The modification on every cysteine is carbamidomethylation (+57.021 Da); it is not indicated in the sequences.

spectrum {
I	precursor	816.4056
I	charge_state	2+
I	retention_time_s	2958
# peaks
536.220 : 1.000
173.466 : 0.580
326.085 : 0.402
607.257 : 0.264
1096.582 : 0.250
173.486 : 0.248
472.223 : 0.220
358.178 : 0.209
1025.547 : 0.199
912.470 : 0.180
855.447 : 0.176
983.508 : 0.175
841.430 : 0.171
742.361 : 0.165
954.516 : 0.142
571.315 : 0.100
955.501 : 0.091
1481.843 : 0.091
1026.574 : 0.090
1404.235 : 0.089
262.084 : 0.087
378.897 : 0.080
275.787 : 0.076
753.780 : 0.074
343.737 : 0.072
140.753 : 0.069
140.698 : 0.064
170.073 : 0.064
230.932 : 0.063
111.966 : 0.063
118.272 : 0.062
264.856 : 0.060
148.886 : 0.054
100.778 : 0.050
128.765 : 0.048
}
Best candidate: IPESVSLEVAAPIM(ox)C
Confidence: 90%
PTMs: oxidation on M14; Elemental formula: C70H118N16O24S2; Matched intensity: 51%; Cleavages seen: 5 of 14; From protein: alcohol dehydrogenase (SJAG_01414, B6K422); Residues: 142-156; Protein's organism: Schizosaccharomyces japonicus; Precursor neutral mass: 1630.797 Da
Annotated peaks: y2-CH4SO = 262.084, y2 = 326.085, internal PIM(ox) = 358.178, y4-CH4SO = 472.223, y4 = 536.220, y5 = 607.257, b8 = 855.447, b9 = 954.516, b10 = 1025.547, b11 = 1096.582

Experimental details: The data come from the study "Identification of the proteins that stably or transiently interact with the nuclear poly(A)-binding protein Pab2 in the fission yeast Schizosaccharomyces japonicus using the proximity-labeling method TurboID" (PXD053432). Species sampled: Schizosaccharomyces japonicus. Digestion protease: trypsin. The spectra come from Orbitrap Fusion, and fragmentation was by HCD.